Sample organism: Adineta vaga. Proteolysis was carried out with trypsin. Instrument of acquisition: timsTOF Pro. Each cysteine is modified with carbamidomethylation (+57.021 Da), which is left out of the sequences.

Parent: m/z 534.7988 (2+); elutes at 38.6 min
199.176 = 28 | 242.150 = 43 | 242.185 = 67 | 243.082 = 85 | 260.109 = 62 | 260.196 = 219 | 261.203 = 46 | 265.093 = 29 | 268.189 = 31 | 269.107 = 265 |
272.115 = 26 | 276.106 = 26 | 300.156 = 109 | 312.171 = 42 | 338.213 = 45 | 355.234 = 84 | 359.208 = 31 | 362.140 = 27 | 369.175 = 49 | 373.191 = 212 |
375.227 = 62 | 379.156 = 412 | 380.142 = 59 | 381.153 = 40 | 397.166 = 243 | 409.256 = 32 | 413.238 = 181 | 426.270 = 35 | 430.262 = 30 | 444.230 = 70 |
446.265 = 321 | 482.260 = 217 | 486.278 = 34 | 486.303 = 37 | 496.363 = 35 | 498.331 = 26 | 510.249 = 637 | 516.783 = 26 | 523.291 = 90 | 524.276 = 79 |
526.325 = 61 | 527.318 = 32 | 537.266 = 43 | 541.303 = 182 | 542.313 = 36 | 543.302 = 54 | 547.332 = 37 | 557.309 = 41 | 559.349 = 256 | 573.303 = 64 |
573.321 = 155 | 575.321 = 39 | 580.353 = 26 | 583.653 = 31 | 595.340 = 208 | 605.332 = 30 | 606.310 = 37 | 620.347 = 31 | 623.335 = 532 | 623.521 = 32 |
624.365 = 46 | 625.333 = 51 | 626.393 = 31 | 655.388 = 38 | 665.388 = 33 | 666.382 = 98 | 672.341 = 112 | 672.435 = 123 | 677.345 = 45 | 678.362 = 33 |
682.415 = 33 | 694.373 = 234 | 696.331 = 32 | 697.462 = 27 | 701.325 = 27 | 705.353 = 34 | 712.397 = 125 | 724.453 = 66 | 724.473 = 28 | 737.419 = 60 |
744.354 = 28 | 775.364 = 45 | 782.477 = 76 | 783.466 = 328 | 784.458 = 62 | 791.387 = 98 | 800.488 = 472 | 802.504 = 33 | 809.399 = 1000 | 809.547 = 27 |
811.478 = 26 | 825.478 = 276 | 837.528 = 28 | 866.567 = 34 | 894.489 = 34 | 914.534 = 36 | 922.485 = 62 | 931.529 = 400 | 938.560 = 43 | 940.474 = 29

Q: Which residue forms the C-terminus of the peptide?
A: K = lysine.

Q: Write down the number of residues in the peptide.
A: 9 residues in total.

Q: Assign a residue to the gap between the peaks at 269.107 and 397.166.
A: The distance between the peaks is 128.059, which fits the residue mass of glutamine (Q), 128.059.

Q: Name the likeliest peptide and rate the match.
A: HMQLLADLK
Confidence in the match: 99%
Next best: -

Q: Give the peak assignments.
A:
y2 260.196
y3 375.227
y4 446.265
y5 559.349
y6 672.435
y7 800.488
y8 931.529
b2 269.107
b3 397.166
b4 510.249
b5 623.335
b5^2 312.171
b6 694.373
b7 809.399
b8 922.485
y2-H2O 242.185
y7-H2O 782.477
y7-NH3 783.466
b3-H2O 379.156
b3-NH3 380.142
b5-NH3 606.310
b6-NH3 677.345
b7-H2O 791.387
a3 369.175
a5 595.340
a8 894.489
internal QL 242.150
internal MQ 260.109
internal LAD 300.156
internal QLL 355.234
internal MQL 373.191
internal LLAD 413.238
internal QLLA 426.270
internal MQLL 486.278

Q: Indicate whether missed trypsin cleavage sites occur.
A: No missed cleavages.

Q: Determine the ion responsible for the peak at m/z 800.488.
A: The identity of the m/z 800.488 peak is y7: the last 7 residues (QLLADLK), charge 1+.

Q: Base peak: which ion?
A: The signal at m/z 809.399 is annotated b7: the first 7 residues (HMQLLAD), charge 1+.

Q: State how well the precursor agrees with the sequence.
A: Calculated m/z: 534.7972; error: +3.1 ppm.